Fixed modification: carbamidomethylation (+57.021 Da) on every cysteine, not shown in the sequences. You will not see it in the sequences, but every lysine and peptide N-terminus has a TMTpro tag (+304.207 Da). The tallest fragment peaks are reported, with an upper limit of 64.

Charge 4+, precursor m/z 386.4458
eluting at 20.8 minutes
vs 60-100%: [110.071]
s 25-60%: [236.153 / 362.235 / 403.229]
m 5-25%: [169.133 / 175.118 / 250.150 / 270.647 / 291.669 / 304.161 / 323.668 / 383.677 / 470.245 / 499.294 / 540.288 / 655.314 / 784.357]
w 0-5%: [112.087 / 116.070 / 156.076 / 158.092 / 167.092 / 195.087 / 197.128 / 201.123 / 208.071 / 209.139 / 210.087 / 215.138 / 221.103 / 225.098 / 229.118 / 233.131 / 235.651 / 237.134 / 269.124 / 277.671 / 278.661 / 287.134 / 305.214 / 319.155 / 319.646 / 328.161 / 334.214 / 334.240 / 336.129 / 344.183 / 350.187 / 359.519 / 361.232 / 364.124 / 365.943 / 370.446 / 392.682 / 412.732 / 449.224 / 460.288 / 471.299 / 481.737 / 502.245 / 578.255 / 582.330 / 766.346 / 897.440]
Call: GHM(+15.99)LEN(+0.98)HVER
Conf.: 99%
PTMs: oxidation on M3 and deamidation on N6
Monoisotopic mass: 1541.7581 Da
Error: -2.6 ppm
Explained intensity: 75%
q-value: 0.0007
Source protein: Inter-alpha-trypsin inhibitor heavy chain H1 (ITIH1, P19827)
Protein positions: 555-564
Protein's organism: Homo sapiens
Neutral mass: 1541.754 Da
Identified fragments: 175.12 -> y1, 304.16 -> y2, 403.23 -> y3, 540.29 -> y4, 270.65 -> y4^2, 655.31 -> y5, 328.16 -> y5^2, 784.36 -> y6, 392.68 -> y6^2, 897.44 -> y7, 449.22 -> y7^2, 362.24 -> b1, 499.29 -> b2, 250.15 -> b2^2, 323.67 -> b3^2, 502.25 -> b6^2, 158.09 -> y1-NH3, 287.13 -> y2-NH3, 319.16 -> y5-H2O^2, 319.65 -> y5-NH3^2, 766.35 -> y6-H2O, 383.68 -> y6-H2O^2, 582.33 -> b3-CH4SO, 334.24 -> a1, 471.30 -> a2, 370.45 -> precursor-CH4SO^4, 201.12 -> internal-VE-CO, 209.14 -> internal-HV-CO, 229.12 -> internal-VE, 237.13 -> internal-HV, 110.07 -> imm H, 112.09 -> imm R-NH3, 305.21 -> intact tag

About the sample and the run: The material is from Homo sapiens. Digest: trypsin. For these measurements the instrument was Orbitrap Exploris 480 and fragmentation was done by HCD.